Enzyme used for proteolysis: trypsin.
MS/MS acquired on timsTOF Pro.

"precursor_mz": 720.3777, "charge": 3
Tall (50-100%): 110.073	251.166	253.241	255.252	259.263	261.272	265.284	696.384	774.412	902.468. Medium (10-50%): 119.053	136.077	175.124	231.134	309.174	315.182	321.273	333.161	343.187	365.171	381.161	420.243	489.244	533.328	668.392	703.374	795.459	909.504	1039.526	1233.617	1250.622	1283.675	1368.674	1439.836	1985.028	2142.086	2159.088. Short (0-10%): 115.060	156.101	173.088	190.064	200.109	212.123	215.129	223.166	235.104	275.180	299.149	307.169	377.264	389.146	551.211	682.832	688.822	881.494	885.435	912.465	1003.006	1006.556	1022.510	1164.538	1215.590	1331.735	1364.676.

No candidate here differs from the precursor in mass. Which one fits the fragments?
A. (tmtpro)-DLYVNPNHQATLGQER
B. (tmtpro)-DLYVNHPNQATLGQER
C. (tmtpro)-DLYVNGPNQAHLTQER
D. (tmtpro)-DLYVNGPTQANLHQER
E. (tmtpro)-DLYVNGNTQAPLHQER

Result: A, (tmtpro)-DLYVNPNHQATLGQER. Looking at matched b and y ions, we get 15 for A, 13 for B, 9 for C, 9 for D and 9 for E.

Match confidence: almost certain
Matched peaks: 110.073 immonium H, 136.077 immonium Y, 343.187 y6-H2O 2+, 420.243 b1, 489.244 y4, 533.328 b2, 668.392 a3, 682.832 y12 2+, 696.384 b3, 703.374 y6, 774.412 y7, 795.459 b4, 885.435 y8-NH3, 902.468 y8, 909.504 b5, 1006.556 b6, 1022.510 y9-NH3, 1039.526 y9, 1233.617 y11-NH3, 1250.622 y11, 1364.676 y12, 1368.674 b9-NH3, 1985.028 b15